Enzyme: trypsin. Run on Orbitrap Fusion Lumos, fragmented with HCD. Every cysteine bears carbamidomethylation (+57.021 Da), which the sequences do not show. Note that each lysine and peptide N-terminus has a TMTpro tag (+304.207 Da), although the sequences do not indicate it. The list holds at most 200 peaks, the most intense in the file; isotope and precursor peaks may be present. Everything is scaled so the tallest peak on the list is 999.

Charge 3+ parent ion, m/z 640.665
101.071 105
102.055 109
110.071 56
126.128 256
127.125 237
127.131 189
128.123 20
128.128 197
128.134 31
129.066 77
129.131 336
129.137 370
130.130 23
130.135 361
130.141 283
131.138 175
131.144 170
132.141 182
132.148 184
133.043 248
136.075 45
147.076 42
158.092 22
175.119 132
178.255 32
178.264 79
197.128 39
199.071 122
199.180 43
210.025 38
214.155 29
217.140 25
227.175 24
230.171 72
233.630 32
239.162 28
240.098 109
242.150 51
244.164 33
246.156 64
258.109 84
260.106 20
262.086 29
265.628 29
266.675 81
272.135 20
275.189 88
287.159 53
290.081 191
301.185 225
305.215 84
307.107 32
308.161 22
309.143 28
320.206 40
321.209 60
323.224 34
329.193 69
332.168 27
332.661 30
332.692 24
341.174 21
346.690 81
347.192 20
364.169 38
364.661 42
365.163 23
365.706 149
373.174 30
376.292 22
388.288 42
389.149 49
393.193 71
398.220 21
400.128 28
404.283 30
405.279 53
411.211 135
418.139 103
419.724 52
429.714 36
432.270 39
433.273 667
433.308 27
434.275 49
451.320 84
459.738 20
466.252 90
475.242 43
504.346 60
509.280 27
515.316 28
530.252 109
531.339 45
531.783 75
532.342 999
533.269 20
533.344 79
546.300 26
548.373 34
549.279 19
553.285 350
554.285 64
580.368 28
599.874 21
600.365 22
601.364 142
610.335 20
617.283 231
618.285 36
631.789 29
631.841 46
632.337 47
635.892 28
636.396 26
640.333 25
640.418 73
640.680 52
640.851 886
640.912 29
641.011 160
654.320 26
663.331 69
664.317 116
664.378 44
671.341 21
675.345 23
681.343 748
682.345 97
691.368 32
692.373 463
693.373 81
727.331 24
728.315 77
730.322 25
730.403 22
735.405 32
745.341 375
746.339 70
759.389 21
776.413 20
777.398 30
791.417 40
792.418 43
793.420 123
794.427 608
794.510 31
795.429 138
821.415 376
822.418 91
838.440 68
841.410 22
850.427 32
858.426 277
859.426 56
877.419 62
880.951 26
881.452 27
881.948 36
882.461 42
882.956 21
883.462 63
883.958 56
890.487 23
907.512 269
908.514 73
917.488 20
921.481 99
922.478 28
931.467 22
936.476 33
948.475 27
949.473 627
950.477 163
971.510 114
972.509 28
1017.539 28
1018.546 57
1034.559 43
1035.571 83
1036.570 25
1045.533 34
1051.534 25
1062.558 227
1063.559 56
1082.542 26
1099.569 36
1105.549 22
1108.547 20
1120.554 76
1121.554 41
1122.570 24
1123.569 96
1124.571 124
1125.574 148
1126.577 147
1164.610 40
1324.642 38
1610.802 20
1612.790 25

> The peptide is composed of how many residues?
Its length is 13 residues.

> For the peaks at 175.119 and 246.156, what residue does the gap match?
The difference is 71.037, which corresponds to alanine (A), residue mass 71.037.

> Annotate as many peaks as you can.
175.119 = y(1) +R, 246.156 = y(2) +A, 393.193 = y(3) +M(ox), 530.252 = y(4) +H, 265.628 = y(4)²⁺, 617.283 = y(5) +S, 309.143 = y(5)²⁺, 745.341 = y(6) +Q, 373.174 = y(6)²⁺, 858.426 = y(7) +I, 429.714 = y(7)²⁺, 971.510 = y(8) +L, 1099.569 = y(9) +Q, 433.273 = b(1) +Q, 532.342 = b(2) +V, 692.373 = b(3) +C, 821.415 = b(4) +E, 949.473 = b(5) +Q, 1062.558 = b(6) +L, 158.092 = y(1)-NH3, 329.193 = y(3)-CH4SO, 466.252 = y(4)-CH4SO, 233.630 = y(4)-CH4SO²⁺, 553.285 = y(5)-CH4SO, 681.343 = y(6)-CH4SO, 727.331 = y(6)-H2O, 728.315 = y(6)-NH3, 341.174 = y(6)-CH4SO²⁺, 364.169 = y(6)-H2O²⁺, 364.661 = y(6)-NH3²⁺, 794.427 = y(7)-CH4SO, 907.512 = y(8)-CH4SO, 1035.571 = y(9)-CH4SO, 1082.542 = y(9)-NH3, 1164.610 = y(10)-CH4SO, 1324.642 = y(11)-CH4SO, 515.316 = b(2)-NH3, 675.345 = b(3)-NH3, 931.467 = b(5)-H2O, 1045.533 = b(6)-NH3, 405.279 = a(1), 504.346 = a(2), 664.378 = a(3), 793.420 = a(4), 921.481 = a(5), 1034.559 = a(6), 199.180 = internal-LI-CO, 214.155 = internal-QL-CO, 227.175 = internal-LI, 240.098 = internal-EQ-H2O, 242.150 = internal-QL, 258.109 = internal-EQ, 260.106 = internal-VC, 262.086 = internal-CE-CO, 290.081 = internal-CE, 389.149 = internal-VCE, 400.128 = internal-CEQ-H2O, 418.139 = internal-CEQ, 101.071 = imm(Q), 102.055 = imm(E), 110.071 = imm(H), 133.043 = imm(C(cam)), 305.215 = whole tag, 126.128 = tag reporter, 127.125 = tag reporter, 127.131 = tag reporter, 128.123 = tag reporter, 128.128 = tag reporter, 128.134 = tag reporter, 129.131 = tag reporter, 129.137 = tag reporter, 130.130 = tag reporter, 130.135 = tag reporter, 130.141 = tag reporter, 131.138 = tag reporter, 131.144 = tag reporter, 132.141 = tag reporter, 132.148 = tag reporter, 365.163 = y(6)-NH3²⁺ M+1, 434.275 = b(1) M+1, 533.344 = b(2) M+1, 554.285 = y(5)-CH4SO M+1, 618.285 = y(5) M+1, 682.345 = y(6)-CH4SO M+1, 693.373 = b(3) M+1, 746.339 = y(6) M+1, 795.429 = y(7)-CH4SO M+1, 822.418 = b(4) M+1, 859.426 = y(7) M+1, 908.514 = y(8)-CH4SO M+1, 922.478 = a(5) M+1, 950.477 = b(5) M+1, 972.509 = y(8) M+1, 1036.570 = y(9)-CH4SO M+1, 1063.559 = b(6) M+1

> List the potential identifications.
QVCEQLIQSHM(ox)AR (secure, 99%)

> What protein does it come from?
Collagen alpha-1(XIV) chain (Col14a1, Q80X19), residues 1623 to 1635.